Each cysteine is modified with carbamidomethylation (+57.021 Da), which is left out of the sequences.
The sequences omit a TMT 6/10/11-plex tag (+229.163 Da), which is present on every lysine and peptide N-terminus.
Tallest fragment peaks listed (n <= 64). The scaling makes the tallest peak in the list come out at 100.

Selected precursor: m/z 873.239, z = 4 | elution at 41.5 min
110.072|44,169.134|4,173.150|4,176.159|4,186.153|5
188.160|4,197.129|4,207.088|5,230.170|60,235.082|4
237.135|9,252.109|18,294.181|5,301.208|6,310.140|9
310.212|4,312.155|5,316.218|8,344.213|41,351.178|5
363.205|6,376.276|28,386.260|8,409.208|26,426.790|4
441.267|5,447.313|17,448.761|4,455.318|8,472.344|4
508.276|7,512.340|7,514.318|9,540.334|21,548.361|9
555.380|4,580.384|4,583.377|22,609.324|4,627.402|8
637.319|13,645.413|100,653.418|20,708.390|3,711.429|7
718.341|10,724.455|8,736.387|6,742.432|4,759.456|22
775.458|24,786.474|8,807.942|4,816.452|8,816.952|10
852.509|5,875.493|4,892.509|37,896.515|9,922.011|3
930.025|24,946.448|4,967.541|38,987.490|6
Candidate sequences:
* NPVIAQDPKQPPDPPVDVEVHNPTAK: 99%
Calculated monoisotopic mass: 3488.9236 Da; Explained intensity: 86%; Cleavages seen: 16 of 25; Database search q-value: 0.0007; Protein: Titin (Ttn, A2ASS6); Measured neutral mass: 3488.927 Da; Stretches of unproven order: P8-K9, P11-D13, P14-V20
Peak annotations:
- y4, 645.41
- intact tag, 230.17
- immonium H, 110.07
- b1, 344.21
- b7, 967.54
- internal-PKQPPD, 892.51
- y1, 376.28
- internal-DPPV, 409.21
- b10++, 775.46
- b13++, 930.03
- y5, 759.46
- internal-PKQ, 583.38
- b3, 540.33
- b4, 653.42
- internal-HN, 252.11
- y2, 447.31
- internal-PPVDVE, 637.32
- y13++ isotope, 816.95
- y6, 896.52
- y3, 548.36
- internal-PPD, 310.14
- internal-VH, 237.14
- a1, 316.22
- y13++, 816.45
- internal-PK, 455.32
- b5, 724.46
- y4-H2O, 627.40
- b9++, 711.43
- a3, 512.34
- internal-PPVDV, 508.28
- b6, 852.51
- internal-PVD, 312.16
- b2, 441.27
- internal-PPV, 294.18
- internal-VHN, 351.18
- y5-NH3, 742.43
- internal-PV, 197.13
- y13-NH3++, 807.94
- internal-PV-CO, 169.13
- internal-PVI, 310.21
- y6++, 448.76

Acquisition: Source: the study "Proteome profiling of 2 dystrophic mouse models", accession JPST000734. This one is from Mus musculus. Proteolysis: trypsin. Peptides were fragmented with HCD and the spectra were recorded on Q Exactive.